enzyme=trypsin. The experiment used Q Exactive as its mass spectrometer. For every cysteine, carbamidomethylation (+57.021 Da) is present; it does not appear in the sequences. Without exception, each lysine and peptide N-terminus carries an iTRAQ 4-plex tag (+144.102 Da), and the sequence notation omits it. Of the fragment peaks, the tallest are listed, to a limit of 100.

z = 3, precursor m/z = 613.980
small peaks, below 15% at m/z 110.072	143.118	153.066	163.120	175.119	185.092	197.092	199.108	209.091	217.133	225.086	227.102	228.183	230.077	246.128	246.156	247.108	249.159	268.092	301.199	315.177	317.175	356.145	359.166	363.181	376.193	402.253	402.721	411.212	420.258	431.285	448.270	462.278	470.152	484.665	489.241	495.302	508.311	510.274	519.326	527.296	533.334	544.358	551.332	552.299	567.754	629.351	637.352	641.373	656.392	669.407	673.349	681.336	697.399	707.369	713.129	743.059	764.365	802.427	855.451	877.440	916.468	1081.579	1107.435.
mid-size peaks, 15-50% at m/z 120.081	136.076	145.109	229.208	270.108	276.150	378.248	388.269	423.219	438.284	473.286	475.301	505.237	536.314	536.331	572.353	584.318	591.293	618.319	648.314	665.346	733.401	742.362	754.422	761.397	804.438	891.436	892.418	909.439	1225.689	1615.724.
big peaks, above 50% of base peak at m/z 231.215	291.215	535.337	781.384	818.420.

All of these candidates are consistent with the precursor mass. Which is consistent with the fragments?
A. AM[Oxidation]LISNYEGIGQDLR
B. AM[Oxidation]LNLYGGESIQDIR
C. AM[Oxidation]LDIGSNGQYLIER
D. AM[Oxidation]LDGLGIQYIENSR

D, sequence AM[Oxidation]LDGLGIQYIENSR. Matching the b and y ions to the spectrum gives 2 for A, 2 for B, 4 for C and 11 for D.

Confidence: 90%
Annotated peaks:
818.420 → b7
781.384 → y6
648.314 → b5
618.319 → y5
909.439 → y7
145.109 → intact tag
505.237 → y4
754.422 → b7-CH4SO
892.418 → y7-NH3
761.397 → b6
591.293 → b4
136.076 → immonium Y
733.401 → a6
891.436 → y7-H2O
584.318 → b5-CH4SO
376.193 → y3
527.296 → b4-CH4SO
175.119 → y1
363.181 → b2
448.270 → a3
697.399 → b6-CH4SO
359.166 → y3-NH3